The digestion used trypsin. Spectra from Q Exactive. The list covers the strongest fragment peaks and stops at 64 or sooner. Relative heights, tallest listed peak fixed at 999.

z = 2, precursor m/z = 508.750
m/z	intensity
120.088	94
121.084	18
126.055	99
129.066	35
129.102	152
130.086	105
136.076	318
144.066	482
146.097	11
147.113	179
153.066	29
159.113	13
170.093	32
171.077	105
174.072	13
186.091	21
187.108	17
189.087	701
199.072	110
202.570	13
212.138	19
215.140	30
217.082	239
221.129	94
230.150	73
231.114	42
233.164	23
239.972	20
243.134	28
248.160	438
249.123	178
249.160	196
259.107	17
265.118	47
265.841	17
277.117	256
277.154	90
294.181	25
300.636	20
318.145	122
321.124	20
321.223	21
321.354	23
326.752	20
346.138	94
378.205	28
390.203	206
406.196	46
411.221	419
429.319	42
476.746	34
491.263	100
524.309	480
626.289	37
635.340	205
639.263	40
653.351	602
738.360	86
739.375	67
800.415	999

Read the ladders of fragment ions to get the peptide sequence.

Precursor m/z 508.750 at 2+ works out to 1015.485 Da neutral mass.

Start at 19.018 (water plus a proton) and follow the y series from the C-terminus:
y1 147.113: +128.095 = K
y2 248.160: +101.047 = T
y3 411.221: +163.061 = Y
y4 524.309: +113.088 = L/I
y5 653.351: +129.042 = E
y6 800.415: +147.064 = F
From the end of the y ladder to the whole peptide (MH+): 216.08 = a gap that fits D + T, or E + S (order open)

Result: (216.08 Da)FELYTK, incomplete where a mass is shown. L = Leu or Ile.

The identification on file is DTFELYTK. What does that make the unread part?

DT accounts for the 216.08 gap (calc. 216.075).
Calculated mass 1015.486 Da; observed 1015.485 Da.

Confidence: 99%
Peak labels: 129.102 is y1-H2O | 130.086 is y1-NH3 | 136.076 is imm Y | 147.113 is y1 | 189.087 is a2 | 199.072 is b2-H2O | 215.140 is int EL-CO | 217.082 is b2 | 221.129 is int TF-CO | 230.150 is y2-H2O | 231.114 is int TF-H2O | 243.134 is int EL | 248.160 is y2 | 249.123 is int TF | 249.160 is int LY-CO | 259.107 is int FE-H2O | 265.118 is int YT | 277.117 is int FE | 277.154 is int LY | 346.138 is b3-H2O | 378.205 is int LYT | 390.203 is int FEL | 406.196 is int ELY | 411.221 is y3 | 524.309 is y4 | 635.340 is y5-H2O | 653.351 is y5 | 800.415 is y6